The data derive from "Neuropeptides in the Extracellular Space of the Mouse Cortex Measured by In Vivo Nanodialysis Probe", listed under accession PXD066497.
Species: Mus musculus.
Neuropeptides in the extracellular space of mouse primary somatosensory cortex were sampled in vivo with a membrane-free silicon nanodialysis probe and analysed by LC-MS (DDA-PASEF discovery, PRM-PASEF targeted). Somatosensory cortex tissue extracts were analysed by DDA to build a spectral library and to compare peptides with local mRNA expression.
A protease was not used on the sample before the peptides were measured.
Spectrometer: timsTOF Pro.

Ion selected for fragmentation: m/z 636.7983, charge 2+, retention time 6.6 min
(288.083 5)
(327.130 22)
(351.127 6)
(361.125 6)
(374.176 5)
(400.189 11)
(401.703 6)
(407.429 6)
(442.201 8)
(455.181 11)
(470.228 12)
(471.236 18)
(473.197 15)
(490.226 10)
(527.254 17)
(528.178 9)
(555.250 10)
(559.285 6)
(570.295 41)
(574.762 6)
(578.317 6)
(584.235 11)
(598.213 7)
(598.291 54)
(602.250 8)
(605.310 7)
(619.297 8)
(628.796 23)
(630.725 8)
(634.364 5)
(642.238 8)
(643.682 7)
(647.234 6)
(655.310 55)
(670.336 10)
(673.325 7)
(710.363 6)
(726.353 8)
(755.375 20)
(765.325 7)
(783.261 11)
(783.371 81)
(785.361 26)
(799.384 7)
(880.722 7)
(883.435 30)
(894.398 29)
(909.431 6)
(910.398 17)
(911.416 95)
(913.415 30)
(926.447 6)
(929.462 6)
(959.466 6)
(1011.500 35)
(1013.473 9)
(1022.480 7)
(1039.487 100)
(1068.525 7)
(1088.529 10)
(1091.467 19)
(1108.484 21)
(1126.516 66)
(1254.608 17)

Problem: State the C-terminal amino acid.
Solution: Q (glutamine).

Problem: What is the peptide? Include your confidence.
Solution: (ac)-AAERGAGQQQSQ
Match probability: 99%

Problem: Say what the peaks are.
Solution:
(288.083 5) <?>
(327.130 22) <?>
(351.127 6) <?>
(361.125 6) <?>
(374.176 5) <?>
(400.189 11) <?>
(401.703 6) <?>
(407.429 6) <?>
(442.201 8) <internal GQQQ>
(455.181 11) <?>
(470.228 12) <b4>
(471.236 18) <y9-H2O++>
(473.197 15) <y4-NH3>
(490.226 10) <y4>
(527.254 17) <b5>
(528.178 9) <?>
(555.250 10) <b11-NH3++>
(559.285 6) <?>
(570.295 41) <a6>
(574.762 6) <?>
(578.317 6) <?>
(584.235 11) <?>
(598.213 7) <?>
(598.291 54) <b6>
(602.250 8) <?>
(605.310 7) <?>
(619.297 8) <?>
(628.796 23) <?>
(630.725 8) <?>
(634.364 5) <?>
(642.238 8) <?>
(643.682 7) <?>
(647.234 6) <?>
(655.310 55) <b7>
(670.336 10) <?>
(673.325 7) <?>
(710.363 6) <?>
(726.353 8) <?>
(755.375 20) <a8>
(765.325 7) <?>
(783.261 11) <?>
(783.371 81) <b8>
(785.361 26) <y8-H2O>
(799.384 7) <?>
(880.722 7) <?>
(883.435 30) <a9>
(894.398 29) <b9-NH3>
(909.431 6) <?>
(910.398 17) <?>
(911.416 95) <b9>
(913.415 30) <?>
(926.447 6) <?>
(929.462 6) <?>
(959.466 6) <y9>
(1011.500 35) <?>
(1013.473 9) <?>
(1022.480 7) <b10-NH3>
(1039.487 100) <b10>
(1068.525 7) <?>
(1088.529 10) <?>
(1091.467 19) <?>
(1108.484 21) <?>
(1126.516 66) <b11>
(1254.608 17) <?>

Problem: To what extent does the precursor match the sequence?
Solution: -2.7 ppm, based on a calculated m/z of 636.8000.

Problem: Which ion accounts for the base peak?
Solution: m/z: 1039.487 | Ion: b10 | Description: the first 10 residues (AAERGAGQQQ), charge 1+

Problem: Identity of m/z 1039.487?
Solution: The ion at m/z 1039.487 is b10, corresponding to the first 10 residues (AAERGAGQQQ), charge 1+.

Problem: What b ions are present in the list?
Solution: b4, b5, b6, b7, b8, b9, b10 and b11.